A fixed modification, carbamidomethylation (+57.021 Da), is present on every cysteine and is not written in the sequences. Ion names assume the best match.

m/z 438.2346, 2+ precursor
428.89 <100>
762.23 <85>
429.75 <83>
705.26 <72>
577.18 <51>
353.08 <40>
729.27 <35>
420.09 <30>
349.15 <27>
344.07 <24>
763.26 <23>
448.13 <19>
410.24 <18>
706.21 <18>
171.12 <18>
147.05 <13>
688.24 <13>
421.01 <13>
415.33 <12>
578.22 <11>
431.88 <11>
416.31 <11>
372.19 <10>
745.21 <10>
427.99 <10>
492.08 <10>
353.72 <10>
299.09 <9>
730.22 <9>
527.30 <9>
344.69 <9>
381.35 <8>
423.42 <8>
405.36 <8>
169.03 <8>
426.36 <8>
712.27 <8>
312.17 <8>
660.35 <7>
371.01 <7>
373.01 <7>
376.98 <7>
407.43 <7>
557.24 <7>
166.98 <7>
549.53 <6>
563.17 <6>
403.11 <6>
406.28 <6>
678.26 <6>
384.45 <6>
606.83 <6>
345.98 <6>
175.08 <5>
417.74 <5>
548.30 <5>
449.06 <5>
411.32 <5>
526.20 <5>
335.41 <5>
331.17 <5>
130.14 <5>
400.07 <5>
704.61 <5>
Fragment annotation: y1 +K 147.05 | y2 +W[+15.9949] 349.15 | y3 +V 448.13 | y4 +E 577.18 | y5 +Q 705.26 | y5++ 353.08 | y6 +G 762.23 | b2 +LG 171.12 | b3 +Q 299.09 | b4 +E 427.99 | b5 +V 527.30 | b6 +W[+15.9949] 729.27 | y2-H2O 331.17 | y5-NH3 688.24 | b6-NH3 712.27 | parent-H2O++ 428.89 | y3 M+1 449.06 | y4 M+1 578.22 | y5 M+1 706.21 | b6 M+1 730.22 | y6 M+1 763.26
Putative peptide: LGQEVW[+15.9949]K - 90%
Modified residues: oxidation on W6; Error: -0.3 ppm; Matched intensity: 57%; Protein's organism: Escherichia coli

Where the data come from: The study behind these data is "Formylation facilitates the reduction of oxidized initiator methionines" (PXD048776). The sample originates from Escherichia coli. Sample conditions: method: C18 nanoLC, Orbitrap Fusion Lumos, positive mode, DDA CID. Digest: trypsin. Fragmentation method: CID. Fragment masses are of low resolution, good to about 0.5 m/z.